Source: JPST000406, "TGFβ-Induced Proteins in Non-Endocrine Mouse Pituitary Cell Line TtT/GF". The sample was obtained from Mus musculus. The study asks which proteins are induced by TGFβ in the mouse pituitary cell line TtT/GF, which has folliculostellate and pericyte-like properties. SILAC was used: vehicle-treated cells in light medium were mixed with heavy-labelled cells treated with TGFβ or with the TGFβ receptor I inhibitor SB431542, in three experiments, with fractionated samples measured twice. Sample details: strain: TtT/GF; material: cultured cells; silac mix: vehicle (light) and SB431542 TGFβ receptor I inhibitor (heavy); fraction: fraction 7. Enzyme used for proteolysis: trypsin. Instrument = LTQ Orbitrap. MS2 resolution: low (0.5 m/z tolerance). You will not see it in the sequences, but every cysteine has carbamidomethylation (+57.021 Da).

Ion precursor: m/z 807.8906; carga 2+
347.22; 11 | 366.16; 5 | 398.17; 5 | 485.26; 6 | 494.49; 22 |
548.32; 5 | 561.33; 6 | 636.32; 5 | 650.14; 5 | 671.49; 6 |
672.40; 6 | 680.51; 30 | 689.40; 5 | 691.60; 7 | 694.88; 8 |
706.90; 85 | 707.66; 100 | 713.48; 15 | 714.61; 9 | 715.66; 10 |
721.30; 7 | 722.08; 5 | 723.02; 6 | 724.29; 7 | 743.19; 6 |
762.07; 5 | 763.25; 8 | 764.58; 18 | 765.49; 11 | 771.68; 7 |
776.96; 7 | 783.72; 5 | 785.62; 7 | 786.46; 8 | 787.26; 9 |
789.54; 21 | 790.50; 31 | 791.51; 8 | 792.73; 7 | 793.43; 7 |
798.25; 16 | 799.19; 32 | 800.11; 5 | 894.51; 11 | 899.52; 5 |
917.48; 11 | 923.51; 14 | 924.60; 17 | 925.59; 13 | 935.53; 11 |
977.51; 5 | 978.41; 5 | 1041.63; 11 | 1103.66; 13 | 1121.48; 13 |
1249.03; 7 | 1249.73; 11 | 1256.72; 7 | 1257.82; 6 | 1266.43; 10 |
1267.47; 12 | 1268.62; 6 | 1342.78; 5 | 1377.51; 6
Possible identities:
#1 GDWSQFTLWQQGR[Label:13C(6)]: high
Molecular formula: C67[13C]6H101N21O21 | Bonds covered: 7 of 12 | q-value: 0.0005 | Observed mass: 1613.767 Da | Residues the ladder does not order: G1-W3, S4-Q5, Q11-R13
Assigned peaks:
366.16,y(3)
494.49,y(4)
680.51,y(5)
721.30,b(6)
793.43,y(6)
799.19,precursor-H2O++
894.51,y(7)
917.48,b(8)-H2O
935.53,b(8)
1041.63,y(8)
1103.66,b(9)-H2O
1121.48,b(9)
1249.73,b(10)
1256.72,y(10)
1257.82,y(10) iso1